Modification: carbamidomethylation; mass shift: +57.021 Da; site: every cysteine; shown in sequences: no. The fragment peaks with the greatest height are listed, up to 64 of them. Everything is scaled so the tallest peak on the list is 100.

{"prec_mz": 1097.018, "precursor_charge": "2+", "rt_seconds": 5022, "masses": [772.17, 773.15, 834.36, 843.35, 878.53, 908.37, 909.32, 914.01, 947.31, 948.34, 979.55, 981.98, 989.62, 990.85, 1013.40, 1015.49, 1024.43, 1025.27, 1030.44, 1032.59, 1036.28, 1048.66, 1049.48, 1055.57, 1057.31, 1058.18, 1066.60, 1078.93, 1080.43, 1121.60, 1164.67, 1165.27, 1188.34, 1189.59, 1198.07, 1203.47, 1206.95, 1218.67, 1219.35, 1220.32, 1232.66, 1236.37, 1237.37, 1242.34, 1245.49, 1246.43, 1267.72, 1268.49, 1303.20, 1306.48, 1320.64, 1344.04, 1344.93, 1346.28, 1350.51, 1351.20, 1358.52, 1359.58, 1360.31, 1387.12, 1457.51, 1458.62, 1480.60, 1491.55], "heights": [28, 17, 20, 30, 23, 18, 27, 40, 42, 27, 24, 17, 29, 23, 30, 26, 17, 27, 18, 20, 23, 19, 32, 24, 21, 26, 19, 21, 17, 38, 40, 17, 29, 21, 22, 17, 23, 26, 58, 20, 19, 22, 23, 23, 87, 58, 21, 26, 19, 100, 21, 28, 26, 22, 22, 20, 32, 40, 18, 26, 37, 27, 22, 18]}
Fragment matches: y6 at 772.17, y6 M+1 at 773.15, b9 at 947.31, b9 M+1 at 948.34, y18++ at 1032.59, y9 at 1057.31, y10 at 1188.34, y11 at 1245.49, y11 M+1 at 1246.43, y12 at 1358.52, y13 at 1457.51, y13 M+1 at 1458.62, b15 at 1491.55
Candidates: {"AGYTDQVVIGMDVAASEFYR selected as M+1": 0.40, "something else": 0.60}
Precursor neutral mass: 2192.021 Da (M+1 peak)

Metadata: Peptides were generated by digestion with trypsin. Method used for fragmentation: CID. Fragment m/z values are accurate only to about 0.5.